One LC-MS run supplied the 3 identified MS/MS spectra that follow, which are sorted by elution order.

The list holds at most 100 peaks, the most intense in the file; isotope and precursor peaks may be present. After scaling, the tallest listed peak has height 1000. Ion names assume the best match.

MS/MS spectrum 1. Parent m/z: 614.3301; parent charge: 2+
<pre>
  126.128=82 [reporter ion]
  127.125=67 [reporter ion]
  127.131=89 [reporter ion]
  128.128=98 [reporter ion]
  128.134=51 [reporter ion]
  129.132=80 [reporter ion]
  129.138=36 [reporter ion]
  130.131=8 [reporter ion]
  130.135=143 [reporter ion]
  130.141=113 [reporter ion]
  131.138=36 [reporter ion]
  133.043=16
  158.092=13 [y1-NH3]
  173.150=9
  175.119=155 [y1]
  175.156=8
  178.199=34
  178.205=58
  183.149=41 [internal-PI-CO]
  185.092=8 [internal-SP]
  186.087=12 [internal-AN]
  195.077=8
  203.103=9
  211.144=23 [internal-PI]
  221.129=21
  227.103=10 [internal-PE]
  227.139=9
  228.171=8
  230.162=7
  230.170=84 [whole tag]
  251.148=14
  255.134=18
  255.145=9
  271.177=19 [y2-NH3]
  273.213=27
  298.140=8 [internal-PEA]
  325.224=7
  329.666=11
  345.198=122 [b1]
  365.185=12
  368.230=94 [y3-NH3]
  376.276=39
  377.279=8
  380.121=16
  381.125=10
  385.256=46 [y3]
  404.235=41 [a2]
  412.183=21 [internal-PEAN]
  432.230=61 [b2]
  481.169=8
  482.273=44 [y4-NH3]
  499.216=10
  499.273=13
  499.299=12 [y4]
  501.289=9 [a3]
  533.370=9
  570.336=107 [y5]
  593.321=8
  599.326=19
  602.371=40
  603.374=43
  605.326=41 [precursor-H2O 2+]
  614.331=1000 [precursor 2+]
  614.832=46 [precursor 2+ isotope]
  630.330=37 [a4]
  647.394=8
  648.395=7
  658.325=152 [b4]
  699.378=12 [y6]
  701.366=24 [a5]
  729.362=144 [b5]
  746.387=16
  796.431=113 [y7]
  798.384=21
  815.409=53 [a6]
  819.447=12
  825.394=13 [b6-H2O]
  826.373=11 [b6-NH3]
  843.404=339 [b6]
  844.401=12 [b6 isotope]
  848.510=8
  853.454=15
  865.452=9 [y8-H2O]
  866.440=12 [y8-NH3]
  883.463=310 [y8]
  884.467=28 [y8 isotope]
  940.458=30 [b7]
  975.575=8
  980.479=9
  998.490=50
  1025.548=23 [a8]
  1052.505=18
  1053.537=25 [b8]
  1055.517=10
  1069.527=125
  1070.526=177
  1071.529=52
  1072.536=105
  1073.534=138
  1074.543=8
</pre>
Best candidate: [+229.1629]-DSPEANPIR
Posterior probability: 0.99
Alternative assignments: none
Mods: a TMT 6/10/11-plex tag on the N-terminus; Precursor error: -0.1 ppm; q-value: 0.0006

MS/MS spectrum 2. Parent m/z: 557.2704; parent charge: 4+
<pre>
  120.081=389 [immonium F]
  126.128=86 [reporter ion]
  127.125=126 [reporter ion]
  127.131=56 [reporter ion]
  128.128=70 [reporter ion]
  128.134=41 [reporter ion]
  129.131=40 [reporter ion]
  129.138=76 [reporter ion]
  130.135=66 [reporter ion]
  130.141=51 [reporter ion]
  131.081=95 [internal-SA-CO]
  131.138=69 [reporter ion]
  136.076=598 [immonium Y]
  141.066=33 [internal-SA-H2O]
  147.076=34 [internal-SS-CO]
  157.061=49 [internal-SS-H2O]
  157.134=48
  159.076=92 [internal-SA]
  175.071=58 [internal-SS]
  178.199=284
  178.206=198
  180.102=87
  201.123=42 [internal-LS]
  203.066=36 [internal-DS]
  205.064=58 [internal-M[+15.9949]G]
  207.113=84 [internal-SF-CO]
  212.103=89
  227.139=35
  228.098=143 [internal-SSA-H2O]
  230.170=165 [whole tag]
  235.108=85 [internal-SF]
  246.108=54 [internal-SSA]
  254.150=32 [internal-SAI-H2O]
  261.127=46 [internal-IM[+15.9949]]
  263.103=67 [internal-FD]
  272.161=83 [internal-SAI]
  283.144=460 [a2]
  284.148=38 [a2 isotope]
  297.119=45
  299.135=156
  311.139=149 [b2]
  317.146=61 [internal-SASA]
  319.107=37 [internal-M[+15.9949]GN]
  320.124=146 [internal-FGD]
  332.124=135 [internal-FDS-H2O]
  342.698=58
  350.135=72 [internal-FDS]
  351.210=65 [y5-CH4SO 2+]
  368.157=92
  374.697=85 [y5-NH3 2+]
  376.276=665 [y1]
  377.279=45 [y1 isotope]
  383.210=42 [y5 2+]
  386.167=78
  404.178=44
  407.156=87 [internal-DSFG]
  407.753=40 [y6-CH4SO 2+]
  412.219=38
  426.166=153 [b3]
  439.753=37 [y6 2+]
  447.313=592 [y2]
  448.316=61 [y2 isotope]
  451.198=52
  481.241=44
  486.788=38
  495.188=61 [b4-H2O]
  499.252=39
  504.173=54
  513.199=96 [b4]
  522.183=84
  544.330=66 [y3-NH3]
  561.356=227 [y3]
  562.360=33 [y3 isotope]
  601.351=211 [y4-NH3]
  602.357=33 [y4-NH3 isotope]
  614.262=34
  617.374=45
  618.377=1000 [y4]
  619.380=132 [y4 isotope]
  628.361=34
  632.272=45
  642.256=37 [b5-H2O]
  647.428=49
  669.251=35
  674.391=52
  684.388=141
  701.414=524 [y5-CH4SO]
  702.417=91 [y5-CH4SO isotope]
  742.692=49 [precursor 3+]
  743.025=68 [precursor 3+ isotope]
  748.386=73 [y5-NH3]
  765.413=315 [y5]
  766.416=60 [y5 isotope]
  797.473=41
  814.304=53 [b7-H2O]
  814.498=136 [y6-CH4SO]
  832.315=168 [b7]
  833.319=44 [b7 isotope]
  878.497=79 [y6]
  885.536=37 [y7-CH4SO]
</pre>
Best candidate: YFDSFGDLSSASAIM[+15.9949]GNAK[+229.1629]
Posterior probability: 0.99
Alternative assignments: none
Mods: oxidation on M15 and a TMT 6/10/11-plex tag on K19; Precursor error: +0.5 ppm; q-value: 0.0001

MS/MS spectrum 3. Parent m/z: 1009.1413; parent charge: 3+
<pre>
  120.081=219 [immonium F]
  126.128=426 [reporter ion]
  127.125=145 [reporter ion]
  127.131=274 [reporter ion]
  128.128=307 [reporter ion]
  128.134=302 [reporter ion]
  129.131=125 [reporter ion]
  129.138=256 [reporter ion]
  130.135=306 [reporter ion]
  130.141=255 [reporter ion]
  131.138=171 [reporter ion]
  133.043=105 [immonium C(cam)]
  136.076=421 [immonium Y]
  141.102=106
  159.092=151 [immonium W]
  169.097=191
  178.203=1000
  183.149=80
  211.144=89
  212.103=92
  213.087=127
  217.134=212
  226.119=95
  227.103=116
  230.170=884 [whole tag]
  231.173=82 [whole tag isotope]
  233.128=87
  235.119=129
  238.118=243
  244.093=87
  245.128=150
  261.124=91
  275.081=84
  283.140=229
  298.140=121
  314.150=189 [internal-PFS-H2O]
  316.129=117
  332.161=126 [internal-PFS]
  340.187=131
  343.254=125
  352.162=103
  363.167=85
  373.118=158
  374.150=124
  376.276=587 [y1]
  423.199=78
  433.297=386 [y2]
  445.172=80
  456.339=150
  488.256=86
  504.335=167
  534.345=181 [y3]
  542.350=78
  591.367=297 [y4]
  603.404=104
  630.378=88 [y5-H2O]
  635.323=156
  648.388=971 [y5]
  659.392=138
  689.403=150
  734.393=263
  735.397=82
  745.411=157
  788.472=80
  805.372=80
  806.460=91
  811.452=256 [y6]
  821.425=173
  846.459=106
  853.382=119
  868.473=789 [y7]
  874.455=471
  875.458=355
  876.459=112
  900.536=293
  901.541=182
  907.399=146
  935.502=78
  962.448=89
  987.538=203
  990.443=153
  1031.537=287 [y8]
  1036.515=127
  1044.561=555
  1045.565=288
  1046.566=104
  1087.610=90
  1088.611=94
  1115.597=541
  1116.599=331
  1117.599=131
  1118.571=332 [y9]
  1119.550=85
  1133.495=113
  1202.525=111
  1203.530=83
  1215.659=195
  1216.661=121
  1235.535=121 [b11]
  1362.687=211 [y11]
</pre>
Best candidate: IGWSLDSC[+57.0215]STQLGEEPFSYGYGGTGK[+229.1629]
Posterior probability: 0.90
Alternative assignments: none
Mods: carbamidomethylation on C8 and a TMT 6/10/11-plex tag on K26; Precursor error: +0.2 ppm; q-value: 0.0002

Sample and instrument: Origin (species): Mus musculus. Sample conditions: run type: fraction series; material: liver; genotype: Hlcs floxed; time: 24 h fasted; tmt mix: eGFP-injected control and iCre-injected Hlcs liver knockout; fraction: 1. Digest: trypsin. Mass spectrometer Orbitrap Fusion Lumos, fragmentation HCD.